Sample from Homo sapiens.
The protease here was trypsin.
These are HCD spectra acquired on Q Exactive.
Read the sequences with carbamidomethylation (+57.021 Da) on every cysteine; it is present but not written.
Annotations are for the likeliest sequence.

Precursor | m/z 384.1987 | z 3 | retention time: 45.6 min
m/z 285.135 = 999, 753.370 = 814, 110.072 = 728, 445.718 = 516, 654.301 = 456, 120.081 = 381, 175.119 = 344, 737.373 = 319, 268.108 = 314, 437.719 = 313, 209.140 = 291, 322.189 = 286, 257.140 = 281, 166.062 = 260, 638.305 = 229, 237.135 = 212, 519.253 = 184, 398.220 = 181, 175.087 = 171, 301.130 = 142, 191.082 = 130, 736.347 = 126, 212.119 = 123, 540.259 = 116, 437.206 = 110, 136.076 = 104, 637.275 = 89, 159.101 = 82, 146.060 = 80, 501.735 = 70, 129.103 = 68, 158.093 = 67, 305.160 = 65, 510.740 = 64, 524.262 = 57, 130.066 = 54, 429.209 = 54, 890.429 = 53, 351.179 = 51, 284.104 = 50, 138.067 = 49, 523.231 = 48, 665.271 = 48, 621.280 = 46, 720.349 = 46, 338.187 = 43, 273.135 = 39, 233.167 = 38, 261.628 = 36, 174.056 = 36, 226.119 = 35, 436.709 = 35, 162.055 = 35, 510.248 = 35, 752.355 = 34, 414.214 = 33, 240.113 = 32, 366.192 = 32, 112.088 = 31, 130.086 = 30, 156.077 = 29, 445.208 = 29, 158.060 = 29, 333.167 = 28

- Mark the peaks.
  175.12 = y1, 322.19 = y2, 540.26 = y3, 654.30 = y4, 753.37 = y5, 890.43 = y6, 445.72 = y6(2+), 519.25 = y7(2+), 398.22 = b3, 158.09 = y1-NH3, 305.16 = y2-NH3, 523.23 = y3-NH3, 637.28 = y4-NH3, 736.35 = y5-NH3, 437.21 = y6-NH3(2+), 510.74 = y7-NH3(2+), 233.17 = a2, 209.14 = internal HV-CO, 237.14 = internal HV, 257.14 = internal FH-CO, 285.14 = internal FH, 351.18 = internal HVN, 110.07 = imm H, 112.09 = imm R-NH3, 120.08 = imm F

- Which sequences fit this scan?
  - IFHVNW(+31.99)FR: 90%

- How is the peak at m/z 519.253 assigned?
  The m/z 519.253 peak is y7(2+), meaning the last 7 residues (FHVNWFR), charge 2+.

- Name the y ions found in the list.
  y1, y2, y3, y4, y5, y6 and y7.

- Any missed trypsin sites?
  None present.